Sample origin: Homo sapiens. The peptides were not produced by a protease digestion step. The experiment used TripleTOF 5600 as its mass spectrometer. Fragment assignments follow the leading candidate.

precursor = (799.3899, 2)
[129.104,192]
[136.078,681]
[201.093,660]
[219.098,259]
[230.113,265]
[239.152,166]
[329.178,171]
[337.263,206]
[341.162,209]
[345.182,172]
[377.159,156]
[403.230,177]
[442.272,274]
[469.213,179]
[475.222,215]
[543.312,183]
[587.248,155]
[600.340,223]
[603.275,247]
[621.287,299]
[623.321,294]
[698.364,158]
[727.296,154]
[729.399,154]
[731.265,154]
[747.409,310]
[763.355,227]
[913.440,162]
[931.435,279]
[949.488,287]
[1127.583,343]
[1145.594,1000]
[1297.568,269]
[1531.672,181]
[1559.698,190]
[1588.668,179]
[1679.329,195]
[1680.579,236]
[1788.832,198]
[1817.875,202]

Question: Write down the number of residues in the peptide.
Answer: 15 residues in total.

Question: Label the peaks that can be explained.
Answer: 219.098 = y2; 329.178 = b3; 442.272 = b4; 543.312 = b5; 600.340 = b6; 747.409 = b7; 949.488 = b9; 1145.594 = b11; 729.399 = b7-18; 931.435 = b9-18; 1127.583 = b11-18; 475.222 = int. DPVY; 136.078 = imm. Y

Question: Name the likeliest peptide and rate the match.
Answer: VTQLTGFSDPVYAEA
Probability: 0.99
Lower-ranked matches: none in contention